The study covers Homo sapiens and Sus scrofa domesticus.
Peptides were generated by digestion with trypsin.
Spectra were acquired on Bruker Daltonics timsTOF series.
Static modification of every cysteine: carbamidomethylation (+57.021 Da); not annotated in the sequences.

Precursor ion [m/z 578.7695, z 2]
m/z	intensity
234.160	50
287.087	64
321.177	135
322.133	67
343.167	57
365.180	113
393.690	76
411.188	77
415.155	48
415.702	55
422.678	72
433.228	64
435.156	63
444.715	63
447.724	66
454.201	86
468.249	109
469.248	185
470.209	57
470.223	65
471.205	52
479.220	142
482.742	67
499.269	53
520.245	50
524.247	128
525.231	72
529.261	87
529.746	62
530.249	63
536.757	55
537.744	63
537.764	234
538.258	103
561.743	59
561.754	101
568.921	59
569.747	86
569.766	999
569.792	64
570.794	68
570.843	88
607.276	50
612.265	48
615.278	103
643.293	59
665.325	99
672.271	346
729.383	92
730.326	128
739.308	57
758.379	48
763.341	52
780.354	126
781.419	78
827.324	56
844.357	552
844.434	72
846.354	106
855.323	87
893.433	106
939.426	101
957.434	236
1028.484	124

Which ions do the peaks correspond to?
569.766  precursor-H2O²⁺
844.357  y7
672.271  b6-NH3
957.434  y8
479.220  y8²⁺
321.177  y3
524.247  b5-H2O
780.354  y7-CH4SO
1028.484  y9
468.249  y4
893.433  y8-CH4SO
615.278  y5
939.426  y8-H2O
665.325  y6-CH4SO
411.188  b4-NH3
422.678  y7²⁺
525.231  b5-NH3
470.209  y8-H2O²⁺
827.324  y7-NH3

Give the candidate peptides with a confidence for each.
QALDNM(ox)FSSK - confident, 99%